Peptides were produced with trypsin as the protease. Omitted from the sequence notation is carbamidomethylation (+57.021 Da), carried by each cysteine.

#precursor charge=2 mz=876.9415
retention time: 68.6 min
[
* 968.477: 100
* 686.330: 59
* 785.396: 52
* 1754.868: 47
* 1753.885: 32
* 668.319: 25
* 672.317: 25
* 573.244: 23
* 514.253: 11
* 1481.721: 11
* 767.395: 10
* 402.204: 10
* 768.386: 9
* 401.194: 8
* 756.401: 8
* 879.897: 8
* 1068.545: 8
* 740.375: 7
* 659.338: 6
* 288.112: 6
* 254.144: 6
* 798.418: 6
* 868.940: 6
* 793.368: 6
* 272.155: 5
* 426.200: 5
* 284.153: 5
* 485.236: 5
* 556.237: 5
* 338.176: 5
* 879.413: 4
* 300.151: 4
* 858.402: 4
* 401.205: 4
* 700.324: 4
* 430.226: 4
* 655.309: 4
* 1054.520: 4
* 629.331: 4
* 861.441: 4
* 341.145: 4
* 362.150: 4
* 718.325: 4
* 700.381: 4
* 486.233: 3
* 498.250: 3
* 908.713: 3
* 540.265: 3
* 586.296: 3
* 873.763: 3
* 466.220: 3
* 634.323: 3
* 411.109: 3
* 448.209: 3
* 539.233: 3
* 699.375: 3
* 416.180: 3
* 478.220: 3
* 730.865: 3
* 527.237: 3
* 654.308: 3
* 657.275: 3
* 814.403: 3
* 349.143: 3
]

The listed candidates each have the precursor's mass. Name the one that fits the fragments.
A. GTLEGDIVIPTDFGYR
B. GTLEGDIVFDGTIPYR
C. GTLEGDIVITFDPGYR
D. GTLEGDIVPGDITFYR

D, sequence GTLEGDIVPGDITFYR. b and y ions with a match: 8 for A, 8 for B, 8 for C and 12 for D.

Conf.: 0.99
Fragment ions: 968.48 is y(8) | 686.33 is b(7) | 785.40 is b(8) | 668.32 is b(7)-H2O | 573.24 is b(6) | 1481.72 is y(13) | 767.40 is b(8)-H2O | 254.14 is b(3)-H2O | 272.16 is b(3) | 338.18 is y(2) | 300.15 is internal-LEG | 401.21 is b(4) | 1054.52 is b(11) | 586.30 is y(4) | 699.38 is y(5) | 814.40 is y(6)